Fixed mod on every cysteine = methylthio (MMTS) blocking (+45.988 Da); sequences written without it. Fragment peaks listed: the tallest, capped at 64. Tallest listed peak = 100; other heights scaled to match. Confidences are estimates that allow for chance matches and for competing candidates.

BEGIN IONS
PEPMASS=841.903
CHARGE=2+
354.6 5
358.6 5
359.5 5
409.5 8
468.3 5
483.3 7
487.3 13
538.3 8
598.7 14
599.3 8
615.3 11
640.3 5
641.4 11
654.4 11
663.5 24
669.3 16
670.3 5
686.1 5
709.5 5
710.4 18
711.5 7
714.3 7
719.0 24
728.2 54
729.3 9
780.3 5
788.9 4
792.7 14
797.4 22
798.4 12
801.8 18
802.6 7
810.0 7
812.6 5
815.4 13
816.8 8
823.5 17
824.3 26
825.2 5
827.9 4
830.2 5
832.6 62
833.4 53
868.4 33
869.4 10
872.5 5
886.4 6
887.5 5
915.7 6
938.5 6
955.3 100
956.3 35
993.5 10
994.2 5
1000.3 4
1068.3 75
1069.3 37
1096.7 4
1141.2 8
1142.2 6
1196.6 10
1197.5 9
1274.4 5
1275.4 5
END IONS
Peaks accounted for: 955.3 (y(8)); 1068.3 (y(9)); 832.6 (parent-H2O²⁺); 728.2 (y(12)²⁺ or b(6)); 1069.3 (y(9) M+1); 956.3 (y(8) M+1); 868.4 (y(7)); 663.5 (y(11)²⁺); 719.0 (y(12)-H2O²⁺); 797.4 (y(6)); 710.4 (b(6)-H2O); 669.3 (y(5)); 792.7 (y(13)²⁺); 815.4 (b(7)); 487.3 (b(4)); 615.3 (b(5)); 654.4 (y(11)-H2O²⁺); 1196.6 (y(10)); 1197.5 (y(10) M+1); 538.3 (y(4)); 886.4 (b(8)); 780.3 (y(6)-NH3); 670.3 (y(5) M+1)
ID: VEEEKLSAQMEYAR
How sure: 0.99
Bonds covered: 9 of 13
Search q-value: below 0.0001
Taxon: Bemisia tabaci
Observed mass: 1681.791 Da
Residues the ladder does not order: E11-R14

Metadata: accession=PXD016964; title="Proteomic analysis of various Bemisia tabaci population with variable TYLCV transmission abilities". The sample was prepared from Bemisia tabaci. Recorded for this sample: material: whole adult insects; medium: cotton seedlings. Digestion of the proteins employed trypsin. Instrument used: LTQ Orbitrap Velos. Fragment masses are of low resolution, good to about 0.5 m/z.